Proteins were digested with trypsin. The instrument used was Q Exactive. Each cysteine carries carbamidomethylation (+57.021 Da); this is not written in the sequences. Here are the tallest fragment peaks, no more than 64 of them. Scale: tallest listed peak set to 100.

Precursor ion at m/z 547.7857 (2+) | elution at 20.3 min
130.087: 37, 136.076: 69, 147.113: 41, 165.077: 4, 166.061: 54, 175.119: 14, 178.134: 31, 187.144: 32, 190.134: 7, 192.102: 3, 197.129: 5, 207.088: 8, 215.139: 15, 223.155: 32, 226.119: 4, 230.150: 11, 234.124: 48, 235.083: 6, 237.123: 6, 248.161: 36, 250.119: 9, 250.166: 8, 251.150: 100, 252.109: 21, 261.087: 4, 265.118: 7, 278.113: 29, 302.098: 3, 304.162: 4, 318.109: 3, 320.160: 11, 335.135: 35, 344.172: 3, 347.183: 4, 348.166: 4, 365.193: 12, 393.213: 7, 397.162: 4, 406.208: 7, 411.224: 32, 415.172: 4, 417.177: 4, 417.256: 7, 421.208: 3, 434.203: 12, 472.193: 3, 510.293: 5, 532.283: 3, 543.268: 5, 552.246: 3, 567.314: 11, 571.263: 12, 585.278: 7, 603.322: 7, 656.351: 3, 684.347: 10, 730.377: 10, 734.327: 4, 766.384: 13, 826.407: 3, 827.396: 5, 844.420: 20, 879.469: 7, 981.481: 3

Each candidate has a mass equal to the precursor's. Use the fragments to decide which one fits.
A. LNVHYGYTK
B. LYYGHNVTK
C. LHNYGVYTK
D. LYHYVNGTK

C, that is, LHNYGVYTK.

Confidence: confident, 99%
Identified fragments: 130.087 is y1-17 | 136.076 is imm. Y | 147.113 is y1 | 223.155 is a2 | 230.150 is y2-18 | 237.123 is int. YT-28 | 248.161 is y2 | 250.119 is int. NY-28 | 251.150 is b2 | 252.109 is int. HN | 265.118 is int. YT | 278.113 is int. NY | 320.160 is int. YGV | 335.135 is int. NYG | 347.183 is b3-18 | 348.166 is b3-17 | 365.193 is b3 | 393.213 is y3-18 | 411.224 is y3 | 415.172 is int. HNY | 421.208 is int. GVYT | 434.203 is int. NYGV | 472.193 is int. HNYG | 510.293 is y4 | 567.314 is y5 | 585.278 is b5 | 656.351 is a6 | 684.347 is b6 | 730.377 is y6 | 826.407 is y7-18 | 827.396 is y7-17 | 844.420 is y7 | 981.481 is y8